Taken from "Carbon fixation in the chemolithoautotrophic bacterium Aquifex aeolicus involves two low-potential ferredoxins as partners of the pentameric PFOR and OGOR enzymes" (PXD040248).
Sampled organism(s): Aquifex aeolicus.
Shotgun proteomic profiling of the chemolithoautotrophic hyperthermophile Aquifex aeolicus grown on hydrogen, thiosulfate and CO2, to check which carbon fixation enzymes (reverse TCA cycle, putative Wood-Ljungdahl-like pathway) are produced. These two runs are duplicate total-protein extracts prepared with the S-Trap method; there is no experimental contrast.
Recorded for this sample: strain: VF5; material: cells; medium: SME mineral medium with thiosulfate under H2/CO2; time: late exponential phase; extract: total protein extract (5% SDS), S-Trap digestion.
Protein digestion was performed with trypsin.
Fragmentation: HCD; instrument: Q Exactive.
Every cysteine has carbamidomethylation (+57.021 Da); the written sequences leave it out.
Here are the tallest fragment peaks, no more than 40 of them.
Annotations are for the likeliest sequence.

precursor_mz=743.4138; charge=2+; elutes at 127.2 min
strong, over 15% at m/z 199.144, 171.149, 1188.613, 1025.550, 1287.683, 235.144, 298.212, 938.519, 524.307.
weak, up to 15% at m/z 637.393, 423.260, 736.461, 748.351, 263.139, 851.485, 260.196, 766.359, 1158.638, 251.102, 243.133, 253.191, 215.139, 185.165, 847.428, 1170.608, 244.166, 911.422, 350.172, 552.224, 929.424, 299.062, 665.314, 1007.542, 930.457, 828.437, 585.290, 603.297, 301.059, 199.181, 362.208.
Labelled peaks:
260.196 → y2 +IK
423.260 → y3 +Y
524.307 → y4 +T
637.393 → y5 +L
736.461 → y6 +V
851.485 → y7 +D
938.519 → y8 +S
1025.550 → y9 +S
1188.613 → y10 +Y
1287.683 → y11 +V
199.144 → b2 +VV
298.212 → b3 +V
1007.542 → y9-H2O
1170.608 → y10-H2O
171.149 → a2
215.139 → internal LT
235.144 → internal VY-CO
251.102 → internal YS
263.139 → internal VY
350.172 → internal VYS
362.208 → internal VVY
Best candidate: VVVYSSDVLTYIK
Probability: 99%
Competing matches: none
Modified residues: none
Chemical formula: C70H112N14O21
Theoretical neutral mass: 1484.8126 Da
Mass error: +0.3 ppm
Share of listed intensity explained: 87%
Bond coverage: 10 of 12
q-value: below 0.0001
From protein: Uncharacterized protein aq_1369 (aq_1369, O67381)
Species: Aquifex aeolicus
Order not fixed by the main ion series: I12-K13